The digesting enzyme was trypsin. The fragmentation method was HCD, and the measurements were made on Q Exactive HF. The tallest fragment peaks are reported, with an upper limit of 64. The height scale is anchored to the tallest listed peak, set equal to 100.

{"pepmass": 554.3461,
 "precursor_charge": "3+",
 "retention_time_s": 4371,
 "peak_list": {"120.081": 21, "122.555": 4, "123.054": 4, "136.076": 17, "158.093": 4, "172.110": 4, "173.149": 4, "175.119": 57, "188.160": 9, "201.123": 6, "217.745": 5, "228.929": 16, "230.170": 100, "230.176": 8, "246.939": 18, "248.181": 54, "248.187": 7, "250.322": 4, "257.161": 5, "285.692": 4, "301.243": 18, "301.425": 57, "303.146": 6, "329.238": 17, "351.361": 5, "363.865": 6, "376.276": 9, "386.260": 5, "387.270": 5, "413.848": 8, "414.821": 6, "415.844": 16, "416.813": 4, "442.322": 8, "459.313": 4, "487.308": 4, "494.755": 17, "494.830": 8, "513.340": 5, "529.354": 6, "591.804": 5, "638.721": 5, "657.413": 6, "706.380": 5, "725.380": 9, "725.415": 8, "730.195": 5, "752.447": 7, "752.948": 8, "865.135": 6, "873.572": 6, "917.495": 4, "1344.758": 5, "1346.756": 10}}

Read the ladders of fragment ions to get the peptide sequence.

The precursor ion at m/z 554.3461 carries charge 3+, so its neutral mass is 1660.016 Da.

y fragments, read from the C-terminus, starting with one water and one proton (19.018):
y1 175.119: +156.101 = R
y3 387.270: +212.151 = a gap that fits L/I + V (order open)
y5 873.572: +486.302 = a gap that fits E + K(+229.16) (order open)
What remains between the final y ion and the whole peptide (MH+)? 787.45 = residues not identified by this step

b series read N-terminus first; origin at a proton (1.007):
b1 329.238: +328.231 = V with the terminal +229.16
b2 442.322: +113.084 = L/I
b3 529.354: +87.032 = S
b4 657.413: +128.059 = Q
b6 917.495: +260.082 = a gap that fits E + M (order open)

Given the precursor mass, the b ion at 657.413 and the y ion at 873.572 break bonds that are 131.05 apart: M
Given the precursor mass, the b ion at 917.495 and the y ion at 873.572 break bonds that are 129.04 apart: E
Given the precursor mass, the b ion at 917.495 and the y ion at 387.270 break bonds that are 357.27 apart: K(+229.16)

Result: (tmt)-VLSQMEK(tmt)<gap 212.151>R, incomplete where a mass is shown. Read L as L or I.

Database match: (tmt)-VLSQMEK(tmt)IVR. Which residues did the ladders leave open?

- IV: calculated 212.152, observed 212.151
Its calculated mass is 1660.011 Da, and the precursor gives 1660.016.

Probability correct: 99%
Peak labels: 158.093 y1-NH3, 175.119 y1, 230.170 intact tag, 257.161 y2-NH3, 301.243 a1, 329.238 b1, 387.270 y3, 442.322 b2, 529.354 b3, 657.413 b4, 873.572 y5, 917.495 b6